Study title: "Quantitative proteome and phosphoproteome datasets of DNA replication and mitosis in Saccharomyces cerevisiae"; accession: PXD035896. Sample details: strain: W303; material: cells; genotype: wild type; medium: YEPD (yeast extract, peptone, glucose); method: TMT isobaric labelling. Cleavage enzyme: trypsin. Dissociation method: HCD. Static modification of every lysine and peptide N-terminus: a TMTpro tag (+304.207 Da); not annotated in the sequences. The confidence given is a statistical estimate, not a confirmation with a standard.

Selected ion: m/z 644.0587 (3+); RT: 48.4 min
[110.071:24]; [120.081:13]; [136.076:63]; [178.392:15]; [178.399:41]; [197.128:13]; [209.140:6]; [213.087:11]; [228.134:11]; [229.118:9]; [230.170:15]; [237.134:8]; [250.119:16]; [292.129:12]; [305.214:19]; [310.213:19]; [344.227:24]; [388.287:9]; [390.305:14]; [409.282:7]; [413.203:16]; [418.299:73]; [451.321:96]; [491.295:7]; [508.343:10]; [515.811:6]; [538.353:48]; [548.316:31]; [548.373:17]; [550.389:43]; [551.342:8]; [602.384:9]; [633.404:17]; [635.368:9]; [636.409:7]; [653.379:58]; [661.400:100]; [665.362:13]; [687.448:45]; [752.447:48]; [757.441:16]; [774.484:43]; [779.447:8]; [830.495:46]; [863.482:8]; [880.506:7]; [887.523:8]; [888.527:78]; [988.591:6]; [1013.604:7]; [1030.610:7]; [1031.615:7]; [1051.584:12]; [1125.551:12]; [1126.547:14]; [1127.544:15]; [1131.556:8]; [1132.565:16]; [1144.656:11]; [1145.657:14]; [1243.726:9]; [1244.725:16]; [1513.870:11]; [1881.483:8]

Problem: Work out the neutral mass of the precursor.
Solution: It is 1929.154 Da, since (m/z − 1.00728) × 3 gives that value.

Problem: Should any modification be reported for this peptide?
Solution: Modifications to report: none.

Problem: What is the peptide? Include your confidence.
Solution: IPSLDLSNVHVK (almost certain, 99%)

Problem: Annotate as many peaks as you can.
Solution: y1+ (451.321), y2+ (550.389), y3+ (687.448), y3++ (344.227), b1+ (418.299), b3+ (602.384), b5+ (830.495), b7+ (1030.610), b8+ (1144.656), b9+ (1243.726), a1+ (390.305), internal PSLD (413.203), immonium H (110.071), intact tag (305.214), b7+ isotope (1031.615), b8+ isotope (1145.657)

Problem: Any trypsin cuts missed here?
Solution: None were missed.

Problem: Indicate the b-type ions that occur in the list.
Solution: b1, b3, b5, b7, b8 and b9.

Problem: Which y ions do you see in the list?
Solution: y1, y2 and y3.

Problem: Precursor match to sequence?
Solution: A theoretical m/z of 644.0588 puts the error at -0.1 ppm.